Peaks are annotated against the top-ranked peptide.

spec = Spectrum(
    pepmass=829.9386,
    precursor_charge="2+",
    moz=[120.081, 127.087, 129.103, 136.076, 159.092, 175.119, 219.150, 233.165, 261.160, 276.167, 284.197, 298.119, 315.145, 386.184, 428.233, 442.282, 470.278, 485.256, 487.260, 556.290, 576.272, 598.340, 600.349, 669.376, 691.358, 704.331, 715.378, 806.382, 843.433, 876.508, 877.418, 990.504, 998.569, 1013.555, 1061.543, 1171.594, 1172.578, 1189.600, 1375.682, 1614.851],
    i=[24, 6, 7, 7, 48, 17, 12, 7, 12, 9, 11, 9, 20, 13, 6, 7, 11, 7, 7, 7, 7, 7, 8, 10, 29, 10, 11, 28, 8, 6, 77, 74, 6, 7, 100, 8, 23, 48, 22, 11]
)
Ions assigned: 159.092: immonium W | 175.119: y1 | 284.197: b3 | 315.145: internal-WQ | 386.184: internal-WQA | 428.233: internal-IWQ | 442.282: y4-H2O | 470.278: b4 | 598.340: b5 | 669.376: b6 | 691.358: y6 | 806.382: y7 | 877.418: y8 | 990.504: y9 | 1061.543: y10 | 1171.594: y11-H2O | 1172.578: y11-NH3 | 1189.600: y11 | 1375.682: y12
Top hit: IGIWQAIADC[Carbamidomethyl]ATAIR - confident
Monoisotopic mass: 1657.8610 Da
Precursor error: +1.0 ppm
Explained intensity: 75%
Cleavages seen: 8 of 14
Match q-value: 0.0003
Protein match: 2-octaprenyl-6-methoxyphenyl hydroxylase (ubiH, A0A7H8UD48)
Position in protein: 63-77
Order not shown by the fragments: I1-I3, C10-I14

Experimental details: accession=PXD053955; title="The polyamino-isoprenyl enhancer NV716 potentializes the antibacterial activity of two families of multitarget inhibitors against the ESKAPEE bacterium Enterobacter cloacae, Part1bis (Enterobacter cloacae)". Sample organism: Enterobacter cloacae. The sample: strain: ATCC 23355; material: cell lysate; extract: streptavidin enrichment of click-labelled proteins. Protease: trypsin. The instrument in this experiment was Q Exactive Plus. Note that fragments of known charge are reported as if singly charged.